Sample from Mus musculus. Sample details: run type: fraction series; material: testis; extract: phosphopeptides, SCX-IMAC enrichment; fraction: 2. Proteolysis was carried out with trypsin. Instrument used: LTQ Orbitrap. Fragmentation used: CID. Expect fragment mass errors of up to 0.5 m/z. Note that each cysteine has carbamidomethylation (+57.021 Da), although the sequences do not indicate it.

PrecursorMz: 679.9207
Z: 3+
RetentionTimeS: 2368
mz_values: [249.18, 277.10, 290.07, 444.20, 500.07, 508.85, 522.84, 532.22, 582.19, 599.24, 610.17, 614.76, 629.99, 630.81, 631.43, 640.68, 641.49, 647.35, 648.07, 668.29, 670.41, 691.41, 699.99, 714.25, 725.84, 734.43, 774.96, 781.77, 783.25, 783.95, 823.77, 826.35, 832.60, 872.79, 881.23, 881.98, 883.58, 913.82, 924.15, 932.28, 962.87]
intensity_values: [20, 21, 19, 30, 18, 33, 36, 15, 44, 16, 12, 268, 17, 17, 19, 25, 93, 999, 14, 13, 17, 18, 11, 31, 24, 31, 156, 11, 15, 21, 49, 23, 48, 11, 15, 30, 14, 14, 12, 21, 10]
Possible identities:
#1 IYS[+79.9663]S[+79.9663]S[+79.9663]EDENLKLEDR, 95%
Formula: C75H123N20O40P3
Mass error: -0.8 ppm
Matched intensity: 52%
Bonds covered: 4 of 14
Precursor neutral mass: 2036.740 Da
Residues the ladder does not order: I1-Y2, S5-D7, E8-D14
Assigned peaks: 277.10 (b2+) | 508.85 (y8++) | 640.68 (b10-H3PO4++) | 647.35 (prec-H3PO4+++) | 714.25 (y11++) | 832.60 (y13-H3PO4++) | 924.15 (b7-H3PO4+) | 932.28 (b14++)